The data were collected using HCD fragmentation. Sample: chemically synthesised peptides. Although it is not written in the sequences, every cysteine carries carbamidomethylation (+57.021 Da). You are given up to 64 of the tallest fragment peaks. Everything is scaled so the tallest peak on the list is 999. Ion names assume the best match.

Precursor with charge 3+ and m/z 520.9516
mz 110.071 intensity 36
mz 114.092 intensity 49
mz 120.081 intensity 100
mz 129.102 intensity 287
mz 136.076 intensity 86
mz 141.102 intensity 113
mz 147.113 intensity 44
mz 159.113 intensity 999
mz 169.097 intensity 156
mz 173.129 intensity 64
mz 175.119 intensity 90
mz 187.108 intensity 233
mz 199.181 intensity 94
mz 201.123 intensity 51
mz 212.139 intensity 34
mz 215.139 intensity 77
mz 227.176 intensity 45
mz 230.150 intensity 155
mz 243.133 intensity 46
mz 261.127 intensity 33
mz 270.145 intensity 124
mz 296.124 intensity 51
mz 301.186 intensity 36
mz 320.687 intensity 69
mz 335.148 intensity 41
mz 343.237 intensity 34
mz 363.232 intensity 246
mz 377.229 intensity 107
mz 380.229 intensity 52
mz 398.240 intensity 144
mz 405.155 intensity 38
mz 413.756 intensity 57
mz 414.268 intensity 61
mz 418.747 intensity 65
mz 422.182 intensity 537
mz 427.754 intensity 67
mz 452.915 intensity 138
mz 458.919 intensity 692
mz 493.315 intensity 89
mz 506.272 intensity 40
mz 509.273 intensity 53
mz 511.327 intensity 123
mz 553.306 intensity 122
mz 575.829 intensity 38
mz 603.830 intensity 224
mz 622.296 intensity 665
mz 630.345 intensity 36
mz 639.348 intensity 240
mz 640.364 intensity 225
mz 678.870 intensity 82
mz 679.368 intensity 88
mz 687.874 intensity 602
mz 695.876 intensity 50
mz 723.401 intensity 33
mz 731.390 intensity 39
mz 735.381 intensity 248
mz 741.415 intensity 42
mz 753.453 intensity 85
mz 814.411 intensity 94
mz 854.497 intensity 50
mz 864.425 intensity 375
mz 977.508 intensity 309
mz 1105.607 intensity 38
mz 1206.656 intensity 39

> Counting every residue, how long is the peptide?
14 residues.

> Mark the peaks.
159.113 is a2, 169.097 is b2-H2O, 173.129 is internal-TV-CO, 175.119 is y1, 187.108 is b2, 201.123 is internal-TV, 212.139 is internal-TK-H2O, 215.139 is internal-IT, 230.150 is internal-TK, 243.133 is internal-IE, 261.127 is y4^2, 270.145 is internal-PAT, 301.186 is internal-ATK, 335.148 is y2, 343.237 is internal-TKI, 398.240 is internal-PATK, 405.155 is y3-NH3, 422.182 is y3, 458.919 is y12^3, 511.327 is internal-PATKI, 553.306 is y9^2, 603.830 is y10^2, 622.296 is y5, 630.345 is y11-H2O^2, 639.348 is y11^2, 640.364 is internal-PATKIE, 678.870 is y12-H2O^2, 679.368 is y12-H2O^2 iso1, 687.874 is y12^2, 735.381 is y6, 864.425 is y7, 977.508 is y8, 1105.607 is y9, 1206.656 is y10

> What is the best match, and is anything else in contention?
1. SVPATKIEITVSCR, 99%